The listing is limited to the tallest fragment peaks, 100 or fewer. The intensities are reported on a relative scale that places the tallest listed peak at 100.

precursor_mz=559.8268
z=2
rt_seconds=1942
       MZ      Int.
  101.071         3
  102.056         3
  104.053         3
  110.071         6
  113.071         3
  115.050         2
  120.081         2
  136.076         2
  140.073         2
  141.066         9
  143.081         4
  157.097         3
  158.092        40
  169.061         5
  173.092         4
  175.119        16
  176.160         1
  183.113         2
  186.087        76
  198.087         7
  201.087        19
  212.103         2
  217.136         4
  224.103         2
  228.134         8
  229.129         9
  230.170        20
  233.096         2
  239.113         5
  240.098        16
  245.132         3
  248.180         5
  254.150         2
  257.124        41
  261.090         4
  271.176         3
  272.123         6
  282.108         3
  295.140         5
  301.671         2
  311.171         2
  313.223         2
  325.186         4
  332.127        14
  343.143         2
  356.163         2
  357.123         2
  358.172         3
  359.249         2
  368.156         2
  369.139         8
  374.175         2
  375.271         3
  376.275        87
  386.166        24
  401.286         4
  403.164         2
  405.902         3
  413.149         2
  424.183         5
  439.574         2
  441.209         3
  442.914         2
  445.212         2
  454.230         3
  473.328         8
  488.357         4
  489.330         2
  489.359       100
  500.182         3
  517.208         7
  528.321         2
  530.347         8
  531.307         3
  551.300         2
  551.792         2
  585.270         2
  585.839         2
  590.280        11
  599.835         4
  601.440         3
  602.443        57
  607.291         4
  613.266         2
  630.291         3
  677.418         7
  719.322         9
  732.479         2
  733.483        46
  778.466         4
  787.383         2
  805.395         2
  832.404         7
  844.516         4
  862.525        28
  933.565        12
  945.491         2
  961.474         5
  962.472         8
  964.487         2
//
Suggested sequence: NAAEMLLK(tmt)
Confidence: 99%
Elemental formula: C46[13C]4H88N11[15N]O14S
Precursor error: +2.0 ppm
Explained intensity: 74%
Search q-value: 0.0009
Source protein: ABC transporter substrate-binding protein (DQK91_13695, A0A6P1ZF97)
Neutral mass: 1117.639 Da
Assigned peaks:
mz,ion
102.06,imm. E
104.05,imm. M
143.08,int. AA
158.09,a2+
169.06,b2-NH3+
173.09,int. AE-CO
186.09,b2+
201.09,int. AE
217.14,int. ML-CO
229.13,a3+
230.17,tag ion
233.10,int. EM-CO
239.11,b3-H2O+
240.10,b3-NH3+
245.13,int. ML
257.12,b3+
261.09,int. EM
272.12,int. AAE
332.13,int. AEM
356.16,int. EML-H2O
358.17,a4+
359.25,y1-NH3+
368.16,b4-H2O+
369.14,b4-NH3+
374.18,int. EML
376.28,y1+
386.17,b4+
403.16,int. AAEM
445.21,int. AEML
489.36,y2+
500.18,b5-NH3+
517.21,b5+
602.44,y3+
613.27,b6-NH3+
630.29,b6+
733.48,y4+
844.52,y5-H2O+
862.53,y5+
933.57,y6+

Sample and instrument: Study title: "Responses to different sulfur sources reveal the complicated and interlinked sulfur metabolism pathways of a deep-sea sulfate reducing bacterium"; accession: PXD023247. The sample comes from Oceanidesulfovibrio marinus. Conditions of this sample: run type: fraction series; strain: CS1; material: cells. Cleaved with trypsin. Spectra were recorded on Q Exactive Plus using HCD fragmentation.